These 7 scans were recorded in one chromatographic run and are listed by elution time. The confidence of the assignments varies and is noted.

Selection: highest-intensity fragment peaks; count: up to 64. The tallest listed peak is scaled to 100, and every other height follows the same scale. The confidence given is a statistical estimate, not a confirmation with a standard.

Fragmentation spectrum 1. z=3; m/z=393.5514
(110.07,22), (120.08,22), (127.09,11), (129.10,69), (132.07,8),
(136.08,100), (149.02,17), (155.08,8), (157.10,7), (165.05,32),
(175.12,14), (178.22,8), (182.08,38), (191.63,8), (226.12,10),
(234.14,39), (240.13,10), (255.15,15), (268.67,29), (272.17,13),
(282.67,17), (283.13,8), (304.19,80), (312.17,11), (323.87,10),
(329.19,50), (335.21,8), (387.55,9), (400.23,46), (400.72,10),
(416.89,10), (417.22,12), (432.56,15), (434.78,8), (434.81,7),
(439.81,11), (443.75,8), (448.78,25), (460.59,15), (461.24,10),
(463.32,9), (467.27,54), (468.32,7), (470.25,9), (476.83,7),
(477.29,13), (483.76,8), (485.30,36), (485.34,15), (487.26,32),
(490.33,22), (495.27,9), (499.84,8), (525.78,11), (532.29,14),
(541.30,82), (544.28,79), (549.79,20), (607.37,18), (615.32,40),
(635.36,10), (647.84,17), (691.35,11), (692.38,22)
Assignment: KACIAGLM[Oxidation]RSI, less likely or QRTTGALHTPP, less likely
More than one sequence is compatible with the scan.
Identified fragments, assuming the first:
(110.07,22) (?), (120.08,22) (?), (127.09,11) (?), (129.10,69) (?), (132.07,8) (?),
(136.08,100) (?), (149.02,17) (?), (155.08,8) (?), (157.10,7) (?), (165.05,32) (?),
(175.12,14) (?), (178.22,8) (?), (182.08,38) (?), (191.63,8) (?), (226.12,10) (?),
(234.14,39) (?), (240.13,10) (?), (255.15,15) (?), (268.67,29) (?), (272.17,13) (?),
(282.67,17) (?), (283.13,8) (?), (304.19,80) (?), (312.17,11) (?), (323.87,10) (?),
(329.19,50) (b7++), (335.21,8) (?), (387.55,9) (precursor-H2O+++), (400.23,46) (?), (400.72,10) (?),
(416.89,10) (?), (417.22,12) (?), (432.56,15) (?), (434.78,8) (?), (434.81,7) (?),
(439.81,11) (?), (443.75,8) (?), (448.78,25) (?), (460.59,15) (?), (461.24,10) (?),
(463.32,9) (?), (467.27,54) (?), (468.32,7) (?), (470.25,9) (b5-NH3+), (476.83,7) (?),
(477.29,13) (?), (483.76,8) (?), (485.30,36) (?), (485.34,15) (?), (487.26,32) (?),
(490.33,22) (?), (495.27,9) (?), (499.84,8) (?), (525.78,11) (y10++), (532.29,14) (?),
(541.30,82) (?), (544.28,79) (?), (549.79,20) (?), (607.37,18) (?), (615.32,40) (?),
(635.36,10) (y5+), (647.84,17) (?), (691.35,11) (?), (692.38,22) (y6+)

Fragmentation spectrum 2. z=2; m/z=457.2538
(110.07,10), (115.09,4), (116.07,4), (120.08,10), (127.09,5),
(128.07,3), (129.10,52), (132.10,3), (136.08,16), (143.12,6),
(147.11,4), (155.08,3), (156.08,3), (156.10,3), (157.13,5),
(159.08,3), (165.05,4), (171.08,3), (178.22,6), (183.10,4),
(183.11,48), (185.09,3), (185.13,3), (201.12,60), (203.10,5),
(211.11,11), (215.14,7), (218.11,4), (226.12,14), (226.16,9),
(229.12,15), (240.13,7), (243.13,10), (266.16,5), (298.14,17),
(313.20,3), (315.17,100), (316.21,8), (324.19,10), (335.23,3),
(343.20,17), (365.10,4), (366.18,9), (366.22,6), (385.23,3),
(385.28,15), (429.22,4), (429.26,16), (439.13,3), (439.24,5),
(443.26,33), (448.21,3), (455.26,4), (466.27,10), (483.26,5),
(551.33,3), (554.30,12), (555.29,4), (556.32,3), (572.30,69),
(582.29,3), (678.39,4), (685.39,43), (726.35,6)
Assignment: EVIEKPQA, highly likely
Calculated monoisotopic mass: 912.4916 Da
Share of listed intensity explained: 57%
Order not shown by the fragments: E1-V2, Q7-A8
Identified fragments:
(110.07,10) (?), (115.09,4) (?), (116.07,4) (?), (120.08,10) (?), (127.09,5) (?),
(128.07,3) (?), (129.10,52) (?), (132.10,3) (?), (136.08,16) (?), (143.12,6) (?),
(147.11,4) (?), (155.08,3) (?), (156.08,3) (?), (156.10,3) (?), (157.13,5) (?),
(159.08,3) (?), (165.05,4) (?), (171.08,3) (?), (178.22,6) (?), (183.10,4) (?),
(183.11,48) (?), (185.09,3) (?), (185.13,3) (?), (201.12,60) (a2+), (203.10,5) (?),
(211.11,11) (b2-H2O+), (215.14,7) (IE-CO internal), (218.11,4) (y2+), (226.12,14) (PQ internal), (226.16,9) (KP internal),
(229.12,15) (b2+), (240.13,7) (?), (243.13,10) (IE internal), (266.16,5) (?), (298.14,17) (y3-NH3+),
(313.20,3) (?), (315.17,100) (y3+), (316.21,8) (?), (324.19,10) (b3-H2O+), (335.23,3) (?),
(343.20,17) (y6++), (365.10,4) (?), (366.18,9) (?), (366.22,6) (?), (385.23,3) (?),
(385.28,15) (?), (429.22,4) (?), (429.26,16) (?), (439.13,3) (?), (439.24,5) (?),
(443.26,33) (y4+), (448.21,3) (?), (455.26,4) (?), (466.27,10) (?), (483.26,5) (EKPQ internal),
(551.33,3) (?), (554.30,12) (y5-H2O+), (555.29,4) (?), (556.32,3) (?), (572.30,69) (y5+),
(582.29,3) (?), (678.39,4) (b6-H2O+), (685.39,43) (y6+), (726.35,6) (?)

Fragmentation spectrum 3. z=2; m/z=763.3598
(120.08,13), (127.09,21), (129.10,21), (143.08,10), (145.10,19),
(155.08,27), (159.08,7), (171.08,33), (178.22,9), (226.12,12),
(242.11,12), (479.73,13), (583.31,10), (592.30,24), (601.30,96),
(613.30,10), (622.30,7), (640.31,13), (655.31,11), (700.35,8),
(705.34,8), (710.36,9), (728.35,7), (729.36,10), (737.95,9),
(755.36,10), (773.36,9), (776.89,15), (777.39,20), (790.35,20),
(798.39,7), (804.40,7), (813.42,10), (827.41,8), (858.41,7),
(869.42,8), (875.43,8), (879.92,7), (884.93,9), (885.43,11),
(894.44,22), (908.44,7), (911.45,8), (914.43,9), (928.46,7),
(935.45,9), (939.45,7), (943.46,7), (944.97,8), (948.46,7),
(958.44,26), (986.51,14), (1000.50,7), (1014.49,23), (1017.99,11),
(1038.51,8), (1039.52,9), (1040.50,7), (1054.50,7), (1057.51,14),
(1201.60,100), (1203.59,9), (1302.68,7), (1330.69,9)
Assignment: unassigned

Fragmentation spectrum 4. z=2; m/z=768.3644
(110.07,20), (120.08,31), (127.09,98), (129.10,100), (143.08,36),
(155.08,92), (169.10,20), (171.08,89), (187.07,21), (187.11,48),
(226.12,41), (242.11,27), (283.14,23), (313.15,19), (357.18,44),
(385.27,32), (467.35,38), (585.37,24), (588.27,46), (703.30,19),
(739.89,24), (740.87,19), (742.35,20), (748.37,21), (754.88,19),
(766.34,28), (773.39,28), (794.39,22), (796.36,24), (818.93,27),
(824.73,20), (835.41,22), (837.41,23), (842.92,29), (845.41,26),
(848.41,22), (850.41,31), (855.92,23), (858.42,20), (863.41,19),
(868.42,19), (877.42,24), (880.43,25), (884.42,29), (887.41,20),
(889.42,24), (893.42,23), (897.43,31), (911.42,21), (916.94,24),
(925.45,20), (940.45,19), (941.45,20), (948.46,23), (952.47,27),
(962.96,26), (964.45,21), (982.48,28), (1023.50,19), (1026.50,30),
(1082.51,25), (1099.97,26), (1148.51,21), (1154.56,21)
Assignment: none found

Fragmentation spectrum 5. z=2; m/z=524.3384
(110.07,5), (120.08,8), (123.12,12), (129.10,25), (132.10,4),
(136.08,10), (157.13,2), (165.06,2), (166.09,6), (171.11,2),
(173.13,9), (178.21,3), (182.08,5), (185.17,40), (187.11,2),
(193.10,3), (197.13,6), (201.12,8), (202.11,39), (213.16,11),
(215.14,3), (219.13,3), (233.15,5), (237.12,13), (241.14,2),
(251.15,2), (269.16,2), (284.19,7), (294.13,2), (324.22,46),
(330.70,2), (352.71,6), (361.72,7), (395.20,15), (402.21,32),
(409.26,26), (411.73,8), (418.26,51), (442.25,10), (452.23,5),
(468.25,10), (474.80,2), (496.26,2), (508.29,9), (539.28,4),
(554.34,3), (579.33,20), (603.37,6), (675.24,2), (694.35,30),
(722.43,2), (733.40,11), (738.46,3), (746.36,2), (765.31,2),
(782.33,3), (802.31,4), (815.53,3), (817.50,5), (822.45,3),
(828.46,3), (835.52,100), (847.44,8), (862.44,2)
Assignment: VIPVRIHTI, about even or VLPIRVHTI, about even
More than one sequence is compatible with the scan.
Identified fragments, assuming the first:
(110.07,5) (H immonium), (120.08,8) (?), (123.12,12) (?), (129.10,25) (?), (132.10,4) (y1+),
(136.08,10) (?), (157.13,2) (?), (165.06,2) (?), (166.09,6) (?), (171.11,2) (?),
(173.13,9) (?), (178.21,3) (?), (182.08,5) (?), (185.17,40) (a2+), (187.11,2) (?),
(193.10,3) (?), (197.13,6) (?), (201.12,8) (?), (202.11,39) (?), (213.16,11) (b2+),
(215.14,3) (y2-H2O+), (219.13,3) (?), (233.15,5) (y2+), (237.12,13) (?), (241.14,2) (?),
(251.15,2) (?), (269.16,2) (?), (284.19,7) (?), (294.13,2) (?), (324.22,46) (?),
(330.70,2) (?), (352.71,6) (?), (361.72,7) (?), (395.20,15) (?), (402.21,32) (?),
(409.26,26) (y7-H2O++), (411.73,8) (?), (418.26,51) (y7++), (442.25,10) (?), (452.23,5) (?),
(468.25,10) (?), (474.80,2) (y8++), (496.26,2) (?), (508.29,9) (?), (539.28,4) (?),
(554.34,3) (?), (579.33,20) (?), (603.37,6) (PVRIH internal), (675.24,2) (?), (694.35,30) (?),
(722.43,2) (?), (733.40,11) (?), (738.46,3) (y6+), (746.36,2) (?), (765.31,2) (?),
(782.33,3) (?), (802.31,4) (?), (815.53,3) (b7+), (817.50,5) (y7-H2O+), (822.45,3) (?),
(828.46,3) (?), (835.52,100) (y7+), (847.44,8) (?), (862.44,2) (?)

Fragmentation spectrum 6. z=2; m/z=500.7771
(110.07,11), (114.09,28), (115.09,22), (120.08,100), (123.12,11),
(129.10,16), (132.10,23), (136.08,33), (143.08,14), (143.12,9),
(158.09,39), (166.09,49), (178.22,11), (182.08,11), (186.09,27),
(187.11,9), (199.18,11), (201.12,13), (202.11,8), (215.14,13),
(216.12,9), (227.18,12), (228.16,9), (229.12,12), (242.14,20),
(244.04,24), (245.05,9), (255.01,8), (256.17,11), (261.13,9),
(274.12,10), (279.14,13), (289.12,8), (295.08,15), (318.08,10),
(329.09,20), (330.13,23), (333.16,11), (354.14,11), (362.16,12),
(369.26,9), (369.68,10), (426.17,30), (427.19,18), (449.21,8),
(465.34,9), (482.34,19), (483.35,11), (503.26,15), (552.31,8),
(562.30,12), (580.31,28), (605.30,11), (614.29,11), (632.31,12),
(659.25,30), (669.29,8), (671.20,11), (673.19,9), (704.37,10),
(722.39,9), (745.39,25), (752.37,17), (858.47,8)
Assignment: AAILEHSLF, almost certain
Calculated monoisotopic mass: 999.5389 Da
Share of listed intensity explained: 29%
Order not shown by the fragments: H6-S7
Identified fragments:
(110.07,11) (H immonium), (114.09,28) (?), (115.09,22) (a2+), (120.08,100) (F immonium), (123.12,11) (?),
(129.10,16) (?), (132.10,23) (?), (136.08,33) (?), (143.08,14) (b2+), (143.12,9) (?),
(158.09,39) (?), (166.09,49) (y1+), (178.22,11) (?), (182.08,11) (?), (186.09,27) (?),
(187.11,9) (?), (199.18,11) (?), (201.12,13) (?), (202.11,8) (?), (215.14,13) (?),
(216.12,9) (?), (227.18,12) (?), (228.16,9) (?), (229.12,12) (?), (242.14,20) (?),
(244.04,24) (?), (245.05,9) (?), (255.01,8) (?), (256.17,11) (b3+), (261.13,9) (?),
(274.12,10) (?), (279.14,13) (?), (289.12,8) (?), (295.08,15) (?), (318.08,10) (?),
(329.09,20) (?), (330.13,23) (?), (333.16,11) (?), (354.14,11) (EHS internal), (362.16,12) (?),
(369.26,9) (?), (369.68,10) (?), (426.17,30) (?), (427.19,18) (?), (449.21,8) (?),
(465.34,9) (?), (482.34,19) (?), (483.35,11) (?), (503.26,15) (y4+), (552.31,8) (?),
(562.30,12) (?), (580.31,28) (?), (605.30,11) (?), (614.29,11) (y5-H2O+), (632.31,12) (y5+),
(659.25,30) (?), (669.29,8) (?), (671.20,11) (?), (673.19,9) (?), (704.37,10) (b7-H2O+),
(722.39,9) (b7+), (745.39,25) (y6+), (752.37,17) (?), (858.47,8) (y7+)

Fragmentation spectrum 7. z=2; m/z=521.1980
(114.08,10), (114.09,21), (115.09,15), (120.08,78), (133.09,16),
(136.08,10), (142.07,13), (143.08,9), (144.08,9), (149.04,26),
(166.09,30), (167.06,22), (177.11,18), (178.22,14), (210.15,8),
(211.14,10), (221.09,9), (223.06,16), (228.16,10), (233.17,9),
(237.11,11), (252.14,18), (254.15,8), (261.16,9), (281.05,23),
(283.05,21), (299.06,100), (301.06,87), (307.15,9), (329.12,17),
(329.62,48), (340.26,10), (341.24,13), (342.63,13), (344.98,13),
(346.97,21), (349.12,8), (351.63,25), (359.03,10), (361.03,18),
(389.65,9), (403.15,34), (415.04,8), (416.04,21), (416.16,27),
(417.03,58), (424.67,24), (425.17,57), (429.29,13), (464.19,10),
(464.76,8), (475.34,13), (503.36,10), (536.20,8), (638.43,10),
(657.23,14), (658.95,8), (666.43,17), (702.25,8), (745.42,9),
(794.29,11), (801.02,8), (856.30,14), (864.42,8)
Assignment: no confident match

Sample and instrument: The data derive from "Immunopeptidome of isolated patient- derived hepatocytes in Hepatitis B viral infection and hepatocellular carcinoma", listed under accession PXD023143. The sample analysed here came from Homo sapiens. The sample: extract: HLA-I bound peptides (immunoprecipitation). Protease treatment was omitted before the peptides were measured. Acquisition: HCD on Orbitrap Fusion Lumos.